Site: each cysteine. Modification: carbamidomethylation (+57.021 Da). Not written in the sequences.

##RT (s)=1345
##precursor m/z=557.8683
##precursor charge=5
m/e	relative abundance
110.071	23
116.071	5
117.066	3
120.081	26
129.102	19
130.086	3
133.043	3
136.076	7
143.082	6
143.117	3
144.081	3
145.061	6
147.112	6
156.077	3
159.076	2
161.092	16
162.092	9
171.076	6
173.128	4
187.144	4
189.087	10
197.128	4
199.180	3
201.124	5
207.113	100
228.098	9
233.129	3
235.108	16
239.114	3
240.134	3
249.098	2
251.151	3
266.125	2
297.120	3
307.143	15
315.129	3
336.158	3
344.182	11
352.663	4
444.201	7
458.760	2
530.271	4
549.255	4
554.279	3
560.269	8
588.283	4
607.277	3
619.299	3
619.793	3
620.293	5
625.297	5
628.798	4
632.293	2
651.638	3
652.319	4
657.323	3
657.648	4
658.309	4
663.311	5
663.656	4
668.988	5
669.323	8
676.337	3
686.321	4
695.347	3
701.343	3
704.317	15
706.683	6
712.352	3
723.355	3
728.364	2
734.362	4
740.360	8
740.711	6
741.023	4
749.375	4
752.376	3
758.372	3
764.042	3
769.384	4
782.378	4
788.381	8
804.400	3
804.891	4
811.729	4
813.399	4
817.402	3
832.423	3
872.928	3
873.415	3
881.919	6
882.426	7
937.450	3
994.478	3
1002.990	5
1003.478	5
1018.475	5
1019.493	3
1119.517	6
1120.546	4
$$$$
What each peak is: y_1 +K = 147.112, y_2 +C = 307.143, y_3 +H = 444.201, y_4 +Y = 607.277, y_5 +P = 704.317, y_5²⁺ = 352.663, y_6 +K = 832.423, y_8 +GE = 1018.475, y_9 +T = 1119.517, y_9²⁺ = 560.269, y_10²⁺ +H = 628.798, y_12²⁺ +QI = 749.375, y_13²⁺ +Q = 813.399, y_14²⁺ +H = 881.919, y_14³⁺ = 588.283, y_16²⁺ +NQ = 1002.990, y_16³⁺ = 668.988, y_17³⁺ +L = 706.683, y_18³⁺ +T = 740.360, y_19³⁺ +S = 769.384, y_20³⁺ +G = 788.381, y_21³⁺ +S = 817.402, b_2 +SF = 235.108, b_3 +T = 336.158, y_1-H2O = 129.102, y_1-NH3 = 130.086, y_10-H2O²⁺ = 619.793, y_10-NH3²⁺ = 620.293, y_11-H2O²⁺ = 676.337, y_13-H2O²⁺ = 804.400, y_13-NH3²⁺ = 804.891, y_14-H2O²⁺ = 872.928, y_14-NH3²⁺ = 873.415, y_15-NH3²⁺ = 937.450, y_16-NH3²⁺ = 994.478, a_2 = 207.113, int(SG-CO) = 117.066, int(SG) = 145.061, int(TG) = 159.076, int(TS-CO) = 161.092, int(TS-H2O) = 171.076, int(TS) = 189.087, int(HT) = 239.114, int(IH) = 251.151, int(QH) = 266.125, imm(H) = 110.071, imm(F) = 120.081, imm(C(cam)) = 133.043, imm(Y) = 136.076, y_16³⁺ isotope = 669.323, y_14²⁺ isotope = 882.426
Peptide matches:
#1 SFTSGSTLNQHQQIHTGEKPYHCK (confidence 0.99)
Modifications: only the fixed ones
Theoretical neutral mass: 2784.3038 Da
Explained intensity: 69%
Bonds covered: 19 of 23
Residues whose order the peaks leave open: S1-F2, N9-Q10, Q13-I14, G17-E18

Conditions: Conditions of this sample: run type: standard. MS/MS fragmentation: HCD. Origin: chemical peptide synthesis.